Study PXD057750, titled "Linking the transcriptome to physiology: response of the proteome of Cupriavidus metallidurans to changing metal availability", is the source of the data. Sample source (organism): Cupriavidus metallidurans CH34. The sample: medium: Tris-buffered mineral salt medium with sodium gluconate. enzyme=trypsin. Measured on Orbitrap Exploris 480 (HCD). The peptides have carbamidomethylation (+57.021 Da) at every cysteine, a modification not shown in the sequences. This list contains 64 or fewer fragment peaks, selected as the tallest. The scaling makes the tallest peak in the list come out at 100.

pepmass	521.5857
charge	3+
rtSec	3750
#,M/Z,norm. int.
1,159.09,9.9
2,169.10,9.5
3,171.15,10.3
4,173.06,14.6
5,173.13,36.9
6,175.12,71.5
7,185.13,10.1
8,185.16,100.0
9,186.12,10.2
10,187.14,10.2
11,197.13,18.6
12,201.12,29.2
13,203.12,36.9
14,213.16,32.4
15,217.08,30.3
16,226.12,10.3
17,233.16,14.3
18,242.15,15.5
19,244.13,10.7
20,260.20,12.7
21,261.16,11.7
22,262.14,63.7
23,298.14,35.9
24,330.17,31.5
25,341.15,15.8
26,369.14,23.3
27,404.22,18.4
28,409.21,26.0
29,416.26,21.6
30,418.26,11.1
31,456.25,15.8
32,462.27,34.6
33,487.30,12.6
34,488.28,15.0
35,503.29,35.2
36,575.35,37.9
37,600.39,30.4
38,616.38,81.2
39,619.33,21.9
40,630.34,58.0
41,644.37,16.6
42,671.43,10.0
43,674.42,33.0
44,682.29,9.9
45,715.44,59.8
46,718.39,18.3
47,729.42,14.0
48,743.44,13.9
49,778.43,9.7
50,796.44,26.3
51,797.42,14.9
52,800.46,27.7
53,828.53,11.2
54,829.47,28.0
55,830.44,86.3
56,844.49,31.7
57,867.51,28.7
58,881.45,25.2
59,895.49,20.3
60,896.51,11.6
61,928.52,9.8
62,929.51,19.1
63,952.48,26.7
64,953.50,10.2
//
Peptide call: MVNEHAYVMAIER (80%)
Observed mass: 1561.735 Da
Identified fragments: 175.12 (y1), 203.12 (a2), 488.28 (y4), 619.33 (y5), 682.29 (b6), 718.39 (y6), 881.45 (y7), 952.48 (y8)